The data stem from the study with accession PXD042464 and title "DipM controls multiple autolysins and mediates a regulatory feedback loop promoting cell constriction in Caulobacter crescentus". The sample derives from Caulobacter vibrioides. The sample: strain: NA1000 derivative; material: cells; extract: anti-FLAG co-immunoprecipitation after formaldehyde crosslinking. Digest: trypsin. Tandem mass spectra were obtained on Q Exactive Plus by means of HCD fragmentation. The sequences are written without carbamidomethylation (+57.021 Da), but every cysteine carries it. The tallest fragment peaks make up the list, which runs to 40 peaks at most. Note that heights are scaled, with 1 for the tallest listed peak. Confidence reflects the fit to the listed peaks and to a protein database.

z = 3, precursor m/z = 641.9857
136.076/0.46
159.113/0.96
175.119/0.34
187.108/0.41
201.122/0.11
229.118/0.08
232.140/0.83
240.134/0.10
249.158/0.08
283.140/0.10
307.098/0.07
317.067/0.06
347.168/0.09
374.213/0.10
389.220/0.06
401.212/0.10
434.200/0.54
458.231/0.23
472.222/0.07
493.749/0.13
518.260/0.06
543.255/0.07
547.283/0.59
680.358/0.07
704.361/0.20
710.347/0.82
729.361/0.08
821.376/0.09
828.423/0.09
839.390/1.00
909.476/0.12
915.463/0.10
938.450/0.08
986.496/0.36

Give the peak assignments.
imm. Y: 136.076
a2: 159.113
y1: 175.119
b2: 187.108
int IS: 201.122
int VE: 229.118
y2: 232.140
int PNA: 283.140
y3: 347.168
int KPY: 389.220
b7++: 401.212
y4: 434.200
b8++: 458.231
int PYPN: 472.222
b9++: 493.749
int EKPY: 518.260
int PYPNA: 543.255
y5: 547.283
b6: 704.361
y6: 710.347
y7-H2O: 821.376
y7: 839.390
b8: 915.463
y8: 938.450
b9: 986.496

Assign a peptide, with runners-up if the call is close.
SVEKPYPNAVEYISDGR
Reliability: 99%
Other contenders: none

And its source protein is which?
Acylamino-acid-releasing enzyme (CCNA_03355, A0A0H3CC42), residues 198 to 214.